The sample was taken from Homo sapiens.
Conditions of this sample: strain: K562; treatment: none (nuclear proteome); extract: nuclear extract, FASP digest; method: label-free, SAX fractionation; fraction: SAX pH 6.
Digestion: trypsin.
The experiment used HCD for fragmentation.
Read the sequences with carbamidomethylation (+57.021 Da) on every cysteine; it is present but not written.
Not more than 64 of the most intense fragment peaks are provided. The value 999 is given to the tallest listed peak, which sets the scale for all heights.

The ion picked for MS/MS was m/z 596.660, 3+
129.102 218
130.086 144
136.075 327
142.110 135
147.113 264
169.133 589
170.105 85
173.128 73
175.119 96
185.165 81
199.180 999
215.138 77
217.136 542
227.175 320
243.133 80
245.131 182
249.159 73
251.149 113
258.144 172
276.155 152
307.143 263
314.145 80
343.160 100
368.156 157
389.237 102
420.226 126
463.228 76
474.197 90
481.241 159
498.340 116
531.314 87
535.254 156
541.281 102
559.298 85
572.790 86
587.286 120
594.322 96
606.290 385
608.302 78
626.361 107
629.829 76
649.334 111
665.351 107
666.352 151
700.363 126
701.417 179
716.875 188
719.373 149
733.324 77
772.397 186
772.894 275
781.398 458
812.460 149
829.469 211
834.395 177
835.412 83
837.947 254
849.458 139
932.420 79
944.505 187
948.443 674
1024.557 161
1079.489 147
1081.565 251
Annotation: y1 = 147.113 | y2 = 276.155 | y3 = 389.237 | y5 = 531.314 | y7 = 701.417 | y8 = 829.469 | y9 = 944.505 | y10 = 1081.565 | y10²⁺ = 541.281 | y12²⁺ = 666.352 | y13²⁺ = 716.875 | y14²⁺ = 781.398 | y15²⁺ = 837.947 | b2 = 227.175 | b5 = 594.322 | b10²⁺ = 572.790 | b13²⁺ = 700.363 | y1-H2O = 129.102 | y1-NH3 = 130.086 | y2-H2O = 258.144 | y8-NH3 = 812.460 | y14-H2O²⁺ = 772.397 | y14-NH3²⁺ = 772.894 | a2 = 199.180 | int LE-CO = 215.138 | int LE = 243.133 | int HI = 251.149 | int ETH = 368.156 | int LETH = 481.241
Call: LLETHIHN[+0.9840]QGLAAIEK (fairly high, 95%)
Mods: deamidation on N8
Elemental formula: C79H130N22O25
Cleavages seen: 14 of 15
Protein match: Cullin-1 (CUL1, Q13616)
Protein positions: 339-354
Neutral mass: 1786.958 Da